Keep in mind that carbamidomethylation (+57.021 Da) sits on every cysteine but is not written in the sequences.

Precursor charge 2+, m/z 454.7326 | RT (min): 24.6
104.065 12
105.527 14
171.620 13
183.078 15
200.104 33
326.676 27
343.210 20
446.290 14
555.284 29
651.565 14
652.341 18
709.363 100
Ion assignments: 343.210 is y3 +APR | 555.284 is y5 +PD | 652.341 is y6 +P | 326.676 is y6²⁺ | 709.363 is y7 +G | 200.104 is b2 +AQ | 183.078 is b2-NH3
Matches: {"AQGPPDAPR": "99%"}
PTMs: none
Molecular formula: C38H61N13O13
Error: -0.6 ppm
Cleavages seen: 4 of 8
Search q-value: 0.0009
From protein: T-complex protein 1 subunit delta (BV898_00691, A0A1W0XE94)
Organism: Hypsibius exemplaris
Neutral mass: 907.451 Da
Stretches of unproven order: A1-Q2, P5-D6, A7-R9

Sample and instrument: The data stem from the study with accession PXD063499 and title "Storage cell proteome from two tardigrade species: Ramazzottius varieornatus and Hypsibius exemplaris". Species listed for the study: Ramazzottius varieornatus and Hypsibius exemplaris. Sample conditions: material: storage cells; treatment: starved 48 h. Digested with trypsin. The instrument was Orbitrap Exploris 480, and the fragmentation method was HCD.